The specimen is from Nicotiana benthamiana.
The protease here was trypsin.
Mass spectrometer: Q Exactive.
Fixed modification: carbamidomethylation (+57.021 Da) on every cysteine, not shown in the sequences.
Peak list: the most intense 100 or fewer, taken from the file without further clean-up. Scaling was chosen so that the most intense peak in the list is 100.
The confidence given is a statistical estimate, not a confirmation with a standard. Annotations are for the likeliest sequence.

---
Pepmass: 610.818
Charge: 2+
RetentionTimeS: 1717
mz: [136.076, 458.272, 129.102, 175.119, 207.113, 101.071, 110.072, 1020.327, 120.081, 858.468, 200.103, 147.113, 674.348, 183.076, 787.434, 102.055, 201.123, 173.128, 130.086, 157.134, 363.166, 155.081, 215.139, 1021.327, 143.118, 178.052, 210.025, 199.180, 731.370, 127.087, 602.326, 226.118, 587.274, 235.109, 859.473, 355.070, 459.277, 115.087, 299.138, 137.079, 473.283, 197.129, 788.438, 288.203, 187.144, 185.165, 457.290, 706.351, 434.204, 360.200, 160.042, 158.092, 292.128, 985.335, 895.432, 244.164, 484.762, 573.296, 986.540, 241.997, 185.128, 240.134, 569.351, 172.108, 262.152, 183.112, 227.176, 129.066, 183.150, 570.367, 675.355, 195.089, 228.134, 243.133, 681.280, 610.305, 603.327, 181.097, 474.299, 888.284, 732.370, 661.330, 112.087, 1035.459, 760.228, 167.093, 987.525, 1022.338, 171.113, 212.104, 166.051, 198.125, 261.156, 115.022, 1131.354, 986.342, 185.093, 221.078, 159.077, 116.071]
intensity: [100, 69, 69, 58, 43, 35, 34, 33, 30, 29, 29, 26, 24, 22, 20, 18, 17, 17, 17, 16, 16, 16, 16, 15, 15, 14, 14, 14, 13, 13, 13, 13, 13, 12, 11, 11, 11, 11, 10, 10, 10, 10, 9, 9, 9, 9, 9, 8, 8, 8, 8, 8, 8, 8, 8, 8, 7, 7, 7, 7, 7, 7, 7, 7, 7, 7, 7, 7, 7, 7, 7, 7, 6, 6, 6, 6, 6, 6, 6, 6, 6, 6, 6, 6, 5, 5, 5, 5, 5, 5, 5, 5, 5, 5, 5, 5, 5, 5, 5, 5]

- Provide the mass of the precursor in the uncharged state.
  Take the m/z, subtract 1.00728, multiply what remains by 2, and you get 1219.621 Da.

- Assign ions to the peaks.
  101.071  imm. Q
112.087  imm. R-NH3
136.076  imm. Y
137.079  imm. Y iso1
158.092  y1-NH3
175.119  y1
207.113  a2
235.109  b2
262.152  y2
363.166  b3
434.204  b4
458.272  y4
459.277  y4 iso1
484.762  y9-H2O^2
573.296  y5
674.348  y6
675.355  y6 iso1
787.434  y7
788.438  y7 iso1
858.468  y8
859.473  y8 iso1
986.540  y9

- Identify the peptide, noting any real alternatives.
  AYQALTDPVSR
Confidence: 99%

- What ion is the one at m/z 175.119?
  That peak, m/z 175.119, is y1: the last residue (R), charge 1+.

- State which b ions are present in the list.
  b2, b3 and b4.

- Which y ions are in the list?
  y1, y2, y4, y5, y6, y7, y8 and y9.

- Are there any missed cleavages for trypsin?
  Missed cleavages: none.